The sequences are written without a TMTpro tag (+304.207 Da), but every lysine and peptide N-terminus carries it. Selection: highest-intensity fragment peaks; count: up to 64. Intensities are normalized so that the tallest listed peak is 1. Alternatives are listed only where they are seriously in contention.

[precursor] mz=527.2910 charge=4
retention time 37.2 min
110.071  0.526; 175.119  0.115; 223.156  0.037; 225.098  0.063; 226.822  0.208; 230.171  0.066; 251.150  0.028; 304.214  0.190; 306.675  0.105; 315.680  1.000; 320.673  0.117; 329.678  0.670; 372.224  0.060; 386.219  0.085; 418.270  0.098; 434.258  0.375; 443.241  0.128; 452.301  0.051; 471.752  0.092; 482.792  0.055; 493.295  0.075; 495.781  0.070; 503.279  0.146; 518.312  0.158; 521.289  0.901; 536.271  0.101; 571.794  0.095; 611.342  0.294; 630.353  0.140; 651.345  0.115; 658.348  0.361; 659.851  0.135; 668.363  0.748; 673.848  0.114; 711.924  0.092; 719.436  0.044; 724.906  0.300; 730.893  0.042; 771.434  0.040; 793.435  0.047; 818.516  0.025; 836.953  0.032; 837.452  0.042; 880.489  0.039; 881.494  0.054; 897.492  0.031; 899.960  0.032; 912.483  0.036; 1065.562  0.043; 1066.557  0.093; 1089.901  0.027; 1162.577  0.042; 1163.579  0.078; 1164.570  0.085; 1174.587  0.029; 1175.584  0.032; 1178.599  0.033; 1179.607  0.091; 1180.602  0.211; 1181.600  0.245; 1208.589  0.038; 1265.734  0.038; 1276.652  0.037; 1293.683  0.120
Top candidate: ESHLNGEAEVEKR
Certainty: confident, 99%
Competing matches: none found
Modified residues: only the fixed ones
Elemental formula: C77[13C]14H150N22[15N]4O30
Calculated monoisotopic mass: 2105.1362 Da
Precursor error: -0.6 ppm
Intensity explained: 65%
Precursor neutral mass: 2105.135 Da
Residues the ladder does not order: V10-E11
Fragment ions:
b2 521.29
y9++ 668.36
b3++ 329.68
Imm-H 110.07
b1 434.26
b3 658.35
y10++ 724.91
y8++ 611.34
y2++ 304.21
y6++ 518.31
b2-H2O 503.28
a3 630.35
y9-NH3++ 659.85
b5++ 443.24
b3-H2O++ 320.67
y1 175.12
b7++ 536.27
y4++ 418.27
b8++ 571.79
b6++ 471.75
b4++ 386.22
a2 493.30
SH internal 225.10
y5++ 482.79
y11++ 793.44
y3-NH3 719.44
y12++ 13C 837.45
b4 771.43
HL-CO internal 223.16
y12++ 836.95
HL internal 251.15

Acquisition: Proteins were digested with trypsin. Source instrument: Orbitrap Fusion Lumos.